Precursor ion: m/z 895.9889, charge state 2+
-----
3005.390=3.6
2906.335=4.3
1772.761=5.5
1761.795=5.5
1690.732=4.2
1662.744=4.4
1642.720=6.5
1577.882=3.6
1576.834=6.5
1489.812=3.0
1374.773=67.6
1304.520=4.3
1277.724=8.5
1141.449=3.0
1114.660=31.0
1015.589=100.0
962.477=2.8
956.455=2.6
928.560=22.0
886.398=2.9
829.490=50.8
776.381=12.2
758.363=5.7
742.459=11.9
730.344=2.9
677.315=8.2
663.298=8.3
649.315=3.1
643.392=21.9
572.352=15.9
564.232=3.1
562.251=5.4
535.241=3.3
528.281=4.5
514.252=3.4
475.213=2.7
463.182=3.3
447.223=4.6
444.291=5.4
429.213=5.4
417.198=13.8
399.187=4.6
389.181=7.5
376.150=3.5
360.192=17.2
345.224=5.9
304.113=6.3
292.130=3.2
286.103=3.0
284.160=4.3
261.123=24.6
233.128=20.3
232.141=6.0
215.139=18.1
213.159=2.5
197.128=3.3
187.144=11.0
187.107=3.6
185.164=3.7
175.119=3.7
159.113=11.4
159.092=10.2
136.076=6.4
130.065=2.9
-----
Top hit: ITSDPYVSVSVAGAVIGR
Confidence: almost certain
Formula: C79H131N21O26; Calculated mass: 1789.9574 Da; Backbone bonds with an ion: 15 of 17; Precursor neutral mass: 1789.963 Da; Residues the ladder does not order: I1-T2, G13-A14
Ion assignments: 175.119 = y1+, 232.141 = y2+, 345.224 = y3+, 444.291 = y4+, 572.352 = y6+, 643.392 = y7+, 742.459 = y8+, 829.490 = y9+, 928.560 = y10+, 1015.589 = y11+, 1114.660 = y12+, 1277.724 = y13+, 1374.773 = y14+, 1489.812 = y15+, 1576.834 = y16+, 215.139 = b2+, 417.198 = b4+, 514.252 = b5+, 677.315 = b6+, 776.381 = b7+, 962.477 = b9+, 197.128 = b2-H2O+, 284.160 = b3-H2O+, 399.187 = b4-H2O+, 187.144 = a2+, 649.315 = a6+, 159.113 = int. VS-CO, 185.164 = int. VI-CO, 187.107 = int. VS, 213.159 = int. VI, 233.128 = int. PY-CO, 261.123 = int. PY, 286.103 = int. TSD-H2O, 304.113 = int. TSD, 360.192 = int. PYV, 376.150 = int. DPY, 447.223 = int. PYVS, 463.182 = int. SDPY, 136.076 = immonium Y

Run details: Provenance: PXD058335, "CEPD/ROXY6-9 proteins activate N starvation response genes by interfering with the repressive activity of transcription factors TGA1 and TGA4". The specimen is from Arabidopsis thaliana. The proteins had been digested by trypsin. Spectra were acquired on Q Exactive HF. These are deconvoluted peaks, so an ion of higher charge, the precursor included, can appear at its 1+ m/z.